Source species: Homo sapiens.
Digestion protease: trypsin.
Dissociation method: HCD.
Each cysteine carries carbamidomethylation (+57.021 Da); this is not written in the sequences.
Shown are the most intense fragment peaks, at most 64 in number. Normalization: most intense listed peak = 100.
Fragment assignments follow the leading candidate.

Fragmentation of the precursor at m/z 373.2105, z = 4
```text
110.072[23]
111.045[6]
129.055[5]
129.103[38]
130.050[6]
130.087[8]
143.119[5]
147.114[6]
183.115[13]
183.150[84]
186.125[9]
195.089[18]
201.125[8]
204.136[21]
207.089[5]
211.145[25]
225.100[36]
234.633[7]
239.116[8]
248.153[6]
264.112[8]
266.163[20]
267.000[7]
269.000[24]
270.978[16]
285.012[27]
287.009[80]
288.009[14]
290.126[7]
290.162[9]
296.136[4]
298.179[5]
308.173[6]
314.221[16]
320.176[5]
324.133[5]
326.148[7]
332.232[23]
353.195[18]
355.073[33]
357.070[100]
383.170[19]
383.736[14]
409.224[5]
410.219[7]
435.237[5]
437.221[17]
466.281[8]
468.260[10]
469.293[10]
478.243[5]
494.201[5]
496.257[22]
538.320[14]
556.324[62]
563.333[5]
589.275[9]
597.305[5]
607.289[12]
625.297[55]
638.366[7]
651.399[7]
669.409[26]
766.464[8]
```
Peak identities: 110.072 (imm(H)), 129.103 (y1-H2O), 130.087 (y1-NH3), 147.114 (y1), 186.125 (y2-H2O), 204.136 (y2), 296.136 (int THG), 298.179 (int PLS), 308.173 (int HGL), 314.221 (y3-H2O), 326.148 (b3), 332.232 (y3), 353.195 (int SHK), 383.170 (b4), 383.736 (y7++), 409.224 (int THGL), 410.219 (int SHKG), 435.237 (int PLSH), 437.221 (int HGLE), 466.281 (int LSHK), 468.260 (a5), 469.293 (y4), 478.243 (b5-H2O), 496.257 (b5), 538.320 (y5-H2O), 556.324 (y5), 563.333 (int PLSHK), 597.305 (a6), 607.289 (b6-H2O), 625.297 (b6), 651.399 (y6-H2O), 669.409 (y6), 766.464 (y7)
Candidate: STHGLEVPLSHKGK
ID confidence: 99%
PTMs: none | Elemental formula: C65H108N20O20 | Precursor mass error: +5.4 ppm | Share of listed intensity explained: 45% | Protein: tRNA wybutosine-synthesizing protein 3 homolog (TYW3, Q6IPR3) | Species: Homo sapiens | Precursor neutral mass: 1488.813 Da | Stretches of unproven order: S1-H3